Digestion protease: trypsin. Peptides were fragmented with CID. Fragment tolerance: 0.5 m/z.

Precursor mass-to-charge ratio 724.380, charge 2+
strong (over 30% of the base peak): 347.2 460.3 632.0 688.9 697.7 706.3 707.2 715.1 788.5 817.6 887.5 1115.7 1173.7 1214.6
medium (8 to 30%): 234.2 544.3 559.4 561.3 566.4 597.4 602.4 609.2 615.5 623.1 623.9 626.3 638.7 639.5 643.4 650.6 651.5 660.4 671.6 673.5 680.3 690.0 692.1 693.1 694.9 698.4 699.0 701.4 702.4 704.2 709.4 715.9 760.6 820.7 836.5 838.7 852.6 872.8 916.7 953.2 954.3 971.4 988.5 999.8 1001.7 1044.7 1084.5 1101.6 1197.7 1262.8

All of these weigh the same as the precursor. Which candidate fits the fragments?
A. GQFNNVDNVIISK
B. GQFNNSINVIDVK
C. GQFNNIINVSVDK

Answer: A, GQFNNVDNVIISK. Count the b and y ions that match: 16 for A, 6 for B and 6 for C.

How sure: very high, 99%
Peak annotations:
y2 +SK	234.2
y3 +I	347.2
y4 +I	460.3
y5 +V	559.4
y6 +N	673.5
y7 +D	788.5
y8 +V	887.5
y9 +N	1001.7
y10 +N	1115.7
y11 +F	1262.8
y11++	632.0
b5	561.3
b6 +V	660.4
b9 +DNV	988.5
b10 +I	1101.6
b11 +I	1214.6
b5-NH3	544.3
b6-NH3	643.4
b9-NH3	971.4
b10-NH3	1084.5
b11-NH3	1197.7
precursor-H2O++	715.1